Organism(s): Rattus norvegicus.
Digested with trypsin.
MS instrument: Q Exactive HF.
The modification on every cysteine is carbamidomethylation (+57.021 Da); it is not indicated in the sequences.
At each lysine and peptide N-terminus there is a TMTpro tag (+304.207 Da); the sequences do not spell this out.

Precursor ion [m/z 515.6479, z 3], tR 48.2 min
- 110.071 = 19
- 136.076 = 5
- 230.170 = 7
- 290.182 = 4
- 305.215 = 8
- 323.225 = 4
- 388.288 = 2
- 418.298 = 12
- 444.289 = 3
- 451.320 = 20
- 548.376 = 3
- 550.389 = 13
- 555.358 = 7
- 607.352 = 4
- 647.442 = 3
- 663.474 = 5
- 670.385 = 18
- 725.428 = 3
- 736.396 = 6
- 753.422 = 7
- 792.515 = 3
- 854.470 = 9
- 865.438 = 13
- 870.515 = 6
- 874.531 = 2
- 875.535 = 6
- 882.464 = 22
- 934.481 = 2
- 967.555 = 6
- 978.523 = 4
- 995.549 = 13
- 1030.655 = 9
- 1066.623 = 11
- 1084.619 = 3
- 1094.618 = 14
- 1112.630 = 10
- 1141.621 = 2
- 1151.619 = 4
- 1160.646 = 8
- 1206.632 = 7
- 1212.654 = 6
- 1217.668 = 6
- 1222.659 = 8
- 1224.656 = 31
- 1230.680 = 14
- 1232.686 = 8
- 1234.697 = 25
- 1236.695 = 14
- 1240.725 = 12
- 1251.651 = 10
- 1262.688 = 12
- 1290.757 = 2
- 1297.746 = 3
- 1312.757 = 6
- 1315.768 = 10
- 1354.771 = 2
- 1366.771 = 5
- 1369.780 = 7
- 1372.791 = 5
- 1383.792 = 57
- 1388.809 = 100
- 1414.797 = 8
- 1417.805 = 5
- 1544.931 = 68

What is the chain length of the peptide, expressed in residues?
7 amino acid residues.

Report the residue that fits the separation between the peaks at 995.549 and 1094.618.
The residue matching the gap of 99.069 is valine (V), residue mass 99.068.

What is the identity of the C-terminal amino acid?
Lysine (K).

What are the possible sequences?
* RYEEIVK (99%)

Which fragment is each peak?
y1 451.320
y2 550.389
y3 663.474
y4 792.515
y6 1084.619
b3 753.422
b4 882.464
b5 995.549
b6 1094.618
b2-NH3 607.352
b3-NH3 736.396
b4-NH3 865.438
b5-NH3 978.523
a3 725.428
a4 854.470
a5 967.555
a6 1066.623
p 1544.931
imm. Y 136.076
intact tag 305.215

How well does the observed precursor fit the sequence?
Referenced to the computed m/z of 515.6479, the error is 0.0 ppm.